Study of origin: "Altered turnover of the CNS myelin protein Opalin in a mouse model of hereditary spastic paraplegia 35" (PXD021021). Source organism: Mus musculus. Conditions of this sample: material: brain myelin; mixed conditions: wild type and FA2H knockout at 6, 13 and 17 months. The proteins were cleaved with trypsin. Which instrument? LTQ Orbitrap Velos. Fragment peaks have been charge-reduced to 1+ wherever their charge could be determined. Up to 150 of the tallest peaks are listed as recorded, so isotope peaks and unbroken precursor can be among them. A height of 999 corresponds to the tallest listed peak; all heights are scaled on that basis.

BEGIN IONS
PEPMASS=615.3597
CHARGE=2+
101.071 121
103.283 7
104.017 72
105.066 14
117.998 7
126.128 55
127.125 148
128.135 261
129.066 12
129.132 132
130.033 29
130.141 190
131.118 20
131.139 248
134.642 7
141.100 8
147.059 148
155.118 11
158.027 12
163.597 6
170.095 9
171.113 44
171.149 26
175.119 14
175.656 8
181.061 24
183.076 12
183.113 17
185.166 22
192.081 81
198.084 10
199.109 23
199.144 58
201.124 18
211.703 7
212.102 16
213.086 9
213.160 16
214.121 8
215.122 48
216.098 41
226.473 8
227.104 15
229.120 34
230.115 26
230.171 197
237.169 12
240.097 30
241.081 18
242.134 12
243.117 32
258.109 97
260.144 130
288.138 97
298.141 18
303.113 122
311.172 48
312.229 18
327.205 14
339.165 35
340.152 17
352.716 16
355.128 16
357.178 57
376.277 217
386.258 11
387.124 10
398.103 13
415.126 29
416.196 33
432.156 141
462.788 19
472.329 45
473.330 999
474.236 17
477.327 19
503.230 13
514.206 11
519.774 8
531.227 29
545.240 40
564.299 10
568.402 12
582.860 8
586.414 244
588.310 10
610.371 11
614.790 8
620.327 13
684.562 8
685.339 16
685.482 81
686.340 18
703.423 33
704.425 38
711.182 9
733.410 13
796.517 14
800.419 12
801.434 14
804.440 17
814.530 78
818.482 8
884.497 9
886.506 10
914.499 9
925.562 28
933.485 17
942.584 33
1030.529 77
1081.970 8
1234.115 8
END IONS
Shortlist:
1) IC(+71.04)QEVLPK(+229.16), probability 99%
Chemical formula: C52[13C]4H97N12[15N]O15S; Error: -0.3 ppm; Matched intensity: 71%; Cleavages seen: 6 of 7; Protein match: Protein NipSnap homolog 2 (Nipsnap2, O55126)
Labelled peaks: y2 473.330, reporter ion 128.135, reporter ion 131.139, y3 586.414, y1 376.277, whole tag 230.171, reporter ion 130.141, reporter ion 127.125, C(+71.04)QE internal 432.156, reporter ion 129.132, a2 260.144, C(+71.04)Q internal 303.113, immonium Q 101.071, b2 288.138, QE internal 258.109, y4 685.482, y5 814.530, QEV internal 357.178, reporter ion 126.128, b4 545.240, QEV-H2O internal 339.165, EV internal 229.120, b3 416.196, y6 942.584, QE-H2O internal 240.097, C(+71.04)QEV internal 531.227, y6-NH3 925.562, QE-CO internal 230.115, VL-CO internal 185.166, y6-H2O++ 462.788, EV-CO internal 201.124, VL internal 213.160, y5-H2O 796.517, y3-H2O 568.402